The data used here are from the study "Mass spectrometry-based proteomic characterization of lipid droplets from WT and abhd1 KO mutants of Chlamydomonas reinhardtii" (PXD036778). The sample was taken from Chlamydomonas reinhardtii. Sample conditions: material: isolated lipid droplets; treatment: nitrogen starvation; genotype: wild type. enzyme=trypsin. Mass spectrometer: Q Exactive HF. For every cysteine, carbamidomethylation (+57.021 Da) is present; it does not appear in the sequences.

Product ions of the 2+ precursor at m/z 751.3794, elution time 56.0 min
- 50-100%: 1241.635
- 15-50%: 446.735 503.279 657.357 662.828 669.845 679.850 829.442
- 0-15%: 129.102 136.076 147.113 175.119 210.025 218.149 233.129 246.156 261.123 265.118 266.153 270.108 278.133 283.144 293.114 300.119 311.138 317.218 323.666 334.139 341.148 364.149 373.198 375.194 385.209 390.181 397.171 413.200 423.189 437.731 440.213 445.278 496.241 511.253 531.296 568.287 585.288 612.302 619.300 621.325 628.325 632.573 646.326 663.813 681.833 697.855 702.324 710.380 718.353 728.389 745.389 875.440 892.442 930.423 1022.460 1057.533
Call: YPPSDITAPDGAVAK - 99%
PTMs: none
Formula: C67H104N16O23
Calculated monoisotopic mass: 1500.7460 Da
Mass error: -1.2 ppm
Source protein: Ubiquinol oxidase (CHLRE_03g172500v5, A8IEF7)
Observed mass: 1500.744 Da
Explained peaks:
147.113,y1
218.149,y2
317.218,y3
445.278,y5
657.357,y7
728.389,y8
829.442,y9
1241.635,y13
621.325,y13^2+
669.845,y14^2+
261.123,b2
129.102,y1-H2O
710.380,y8-H2O
233.129,a2
270.108,int PDG
300.119,int PSD
341.148,int APDG
397.171,int PPSD
413.200,int PSDI
440.213,int PDGAV
511.253,int PDGAVA
585.288,int PSDITA
136.076,imm. Y